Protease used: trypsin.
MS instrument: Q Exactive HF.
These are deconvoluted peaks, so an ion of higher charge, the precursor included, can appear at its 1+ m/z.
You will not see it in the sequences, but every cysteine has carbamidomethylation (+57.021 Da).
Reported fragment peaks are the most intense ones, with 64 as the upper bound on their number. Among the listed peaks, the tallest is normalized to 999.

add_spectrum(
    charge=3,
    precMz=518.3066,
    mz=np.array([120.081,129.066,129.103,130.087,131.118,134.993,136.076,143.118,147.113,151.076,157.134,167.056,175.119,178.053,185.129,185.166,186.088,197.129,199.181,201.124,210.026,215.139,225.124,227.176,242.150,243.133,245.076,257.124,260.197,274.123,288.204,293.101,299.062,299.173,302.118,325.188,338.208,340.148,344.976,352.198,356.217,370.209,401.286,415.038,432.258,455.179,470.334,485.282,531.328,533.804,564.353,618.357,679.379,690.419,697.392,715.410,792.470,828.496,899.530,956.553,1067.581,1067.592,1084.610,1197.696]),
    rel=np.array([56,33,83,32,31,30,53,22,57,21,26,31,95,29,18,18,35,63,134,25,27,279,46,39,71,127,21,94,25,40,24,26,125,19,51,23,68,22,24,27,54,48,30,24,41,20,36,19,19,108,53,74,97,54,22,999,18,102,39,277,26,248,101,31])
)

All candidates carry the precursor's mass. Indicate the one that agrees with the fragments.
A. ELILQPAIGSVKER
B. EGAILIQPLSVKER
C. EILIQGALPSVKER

Result: C, EILIQGALPSVKER. Series b and y, matched ions: 9 for A, 6 for B and 12 for C.

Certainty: secure
Annotation: y1 = 175.12, y3 = 432.26, y4 = 531.33, y5 = 618.36, y6 = 715.41, y7 = 828.50, y8 = 899.53, y9 = 956.55, y10 = 1084.61, y11 = 1197.70, b2 = 243.13, b3 = 356.22, y6-H2O = 697.39, y10-NH3 = 1067.58, y10-H2O 2+ = 533.80, b2-H2O = 225.12, b3-H2O = 338.21, a2 = 215.14, int(GA) = 129.07, int(AL-CO) = 157.13, int(AL) = 185.13, int(QG) = 186.09, int(IL-CO) = 199.18, int(IL) = 227.18, int(IQ) = 242.15, int(QGA) = 257.12, int(IQG) = 299.17, int(IQGA) = 370.21